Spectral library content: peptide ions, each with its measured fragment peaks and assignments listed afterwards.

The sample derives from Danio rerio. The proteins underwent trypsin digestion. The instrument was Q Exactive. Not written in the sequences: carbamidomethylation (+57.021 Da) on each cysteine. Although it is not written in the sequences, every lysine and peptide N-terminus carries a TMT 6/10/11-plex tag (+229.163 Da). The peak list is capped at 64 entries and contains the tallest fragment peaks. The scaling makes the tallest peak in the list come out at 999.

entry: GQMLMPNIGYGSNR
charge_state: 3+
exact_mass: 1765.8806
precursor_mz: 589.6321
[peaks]
104.053(202) = immonium M,212.103(556) = internal PN,230.170(426) = intact tag,376.275(170),394.635(133)
415.251(790) = b2,416.189(168) = y4-NH3,433.217(146) = y4,518.296(139) = a3,546.290(999) = b3
631.381(204) = a4,653.300(647) = y6,659.373(931) = b4,749.638(142),766.388(167) = y7
790.416(206) = b5
//
Certainty: 0.99